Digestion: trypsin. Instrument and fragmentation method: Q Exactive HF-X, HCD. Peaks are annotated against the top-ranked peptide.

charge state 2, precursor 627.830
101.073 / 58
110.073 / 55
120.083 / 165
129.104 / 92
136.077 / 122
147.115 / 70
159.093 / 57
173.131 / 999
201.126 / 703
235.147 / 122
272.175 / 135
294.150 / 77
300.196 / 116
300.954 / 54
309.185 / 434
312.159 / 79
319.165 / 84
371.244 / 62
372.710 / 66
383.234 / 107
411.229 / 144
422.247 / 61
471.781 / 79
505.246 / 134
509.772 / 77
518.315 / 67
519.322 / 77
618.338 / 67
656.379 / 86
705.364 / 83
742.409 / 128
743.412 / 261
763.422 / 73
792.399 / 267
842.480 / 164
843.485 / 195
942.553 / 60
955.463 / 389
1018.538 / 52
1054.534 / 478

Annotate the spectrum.
y1 +K at 147.115, y3 +GD at 319.165, y4 +W at 505.246, y5 +L at 618.338, y6 +S at 705.364, y7 +S at 792.399, y8 +Y at 955.463, y9 +V at 1054.534, b2 +TV at 201.126, b3 +V at 300.196, y1-H2O at 129.104, a2 at 173.131, Y immonium at 136.077, W immonium at 159.093

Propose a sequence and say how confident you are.
1. TVVYSSLWGDK (firm, 99%)

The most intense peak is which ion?
What appears at m/z 173.131 is a2, namely the first 2 residues (TV), charge 1+, minus CO.

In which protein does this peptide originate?
Bifunctional glycosyltransferase family 2 protein/CDP-glycerol:glycerophosphate glycerophosphotransferase (KIJ07_03210, A0ABS7V2Z5, Leuconostoc gelidum), residues 833 to 843 (other genes whose proteins hold it: 1).

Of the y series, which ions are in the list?
y1, y3, y4, y5, y6, y7, y8 and y9.